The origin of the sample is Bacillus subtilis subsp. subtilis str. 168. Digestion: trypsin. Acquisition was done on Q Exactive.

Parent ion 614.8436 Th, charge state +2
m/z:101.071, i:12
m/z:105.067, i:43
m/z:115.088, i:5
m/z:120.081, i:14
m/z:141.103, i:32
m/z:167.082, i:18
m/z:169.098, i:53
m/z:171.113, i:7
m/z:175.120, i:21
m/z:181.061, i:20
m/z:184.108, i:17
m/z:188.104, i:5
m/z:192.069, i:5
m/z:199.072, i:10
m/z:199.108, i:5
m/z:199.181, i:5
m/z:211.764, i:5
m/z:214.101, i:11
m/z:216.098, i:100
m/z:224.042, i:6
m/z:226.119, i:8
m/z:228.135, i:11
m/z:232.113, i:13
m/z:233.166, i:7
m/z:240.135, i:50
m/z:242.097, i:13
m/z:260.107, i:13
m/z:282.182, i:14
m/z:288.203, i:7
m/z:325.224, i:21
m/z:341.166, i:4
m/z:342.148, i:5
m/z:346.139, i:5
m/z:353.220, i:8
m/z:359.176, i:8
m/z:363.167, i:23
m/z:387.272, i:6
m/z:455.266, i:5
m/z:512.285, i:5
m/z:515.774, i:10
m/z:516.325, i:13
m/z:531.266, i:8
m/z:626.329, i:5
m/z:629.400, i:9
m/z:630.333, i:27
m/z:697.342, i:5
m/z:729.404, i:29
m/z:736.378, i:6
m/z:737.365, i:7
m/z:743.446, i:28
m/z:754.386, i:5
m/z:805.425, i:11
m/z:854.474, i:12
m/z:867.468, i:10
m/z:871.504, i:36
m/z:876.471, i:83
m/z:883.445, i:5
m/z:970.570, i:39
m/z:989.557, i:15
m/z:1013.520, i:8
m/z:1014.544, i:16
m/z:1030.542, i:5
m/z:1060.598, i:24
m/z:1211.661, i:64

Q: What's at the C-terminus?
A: Residue: arginine (R).

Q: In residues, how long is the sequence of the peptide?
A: A total of 11 residues.

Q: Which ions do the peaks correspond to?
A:
- 175.120: y1
- 531.266: y4
- 630.333: y5
- 729.404: y6
- 876.471: y7
- 989.557: y8
- 1060.598: y9
- 169.098: b2
- 240.135: b3
- 353.220: b4
- 141.103: a2
- 325.224: a4
- 282.182: int. PAI
- 101.071: imm Q
- 120.081: imm F

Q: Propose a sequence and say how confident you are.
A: APAIFVVQNNR, probability 99%

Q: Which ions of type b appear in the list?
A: b2, b3 and b4.

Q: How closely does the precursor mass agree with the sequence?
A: theoretical_mz=614.8435; error=+0.2 ppm.

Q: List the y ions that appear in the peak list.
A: y1, y4, y5, y6, y7, y8 and y9.

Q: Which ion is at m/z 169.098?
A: For m/z 169.098, the assignment is b2: the first 2 residues (AP), charge 1+.